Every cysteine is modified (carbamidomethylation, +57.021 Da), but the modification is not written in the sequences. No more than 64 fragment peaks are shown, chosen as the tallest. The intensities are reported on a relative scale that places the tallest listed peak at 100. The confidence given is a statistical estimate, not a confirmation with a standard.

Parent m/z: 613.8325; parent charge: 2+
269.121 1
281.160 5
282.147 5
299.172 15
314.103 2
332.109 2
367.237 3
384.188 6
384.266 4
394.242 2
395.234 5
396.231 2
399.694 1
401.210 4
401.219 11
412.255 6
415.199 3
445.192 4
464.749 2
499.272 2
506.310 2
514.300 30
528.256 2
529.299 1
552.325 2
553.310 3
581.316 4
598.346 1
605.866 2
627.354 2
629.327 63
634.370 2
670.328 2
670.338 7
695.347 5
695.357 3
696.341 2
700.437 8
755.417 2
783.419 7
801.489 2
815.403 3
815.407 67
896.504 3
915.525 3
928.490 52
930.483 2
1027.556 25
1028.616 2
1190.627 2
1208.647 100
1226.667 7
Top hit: QAVLWDLPER (99%)
Explained intensity: 47%
Bond coverage: 6 of 9
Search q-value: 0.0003
Measured neutral mass: 1225.650 Da
Fragment annotation:
| m/z | ion |
|---|---|
| 281.160 | b3-H2O |
| 282.147 | b3-NH3 |
| 299.172 | b3 |
| 384.188 | y3-NH3 |
| 394.242 | b4-H2O |
| 395.234 | b4-NH3 |
| 399.694 | y6-NH3++ |
| 401.210 | y3 |
| 412.255 | b4 |
| 415.199 | internal LWD |
| 464.749 | y7++ |
| 514.300 | y4 |
| 581.316 | b5-NH3 |
| 629.327 | y5 |
| 695.347 | b6-H2O |
| 696.341 | b6-NH3 |
| 815.403 | y6 |
| 928.490 | y7 |
| 1027.556 | y8 |

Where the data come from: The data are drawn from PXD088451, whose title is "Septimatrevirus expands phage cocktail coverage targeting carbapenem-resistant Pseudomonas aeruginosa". The digesting enzyme was trypsin. The instrument was timsTOF HT.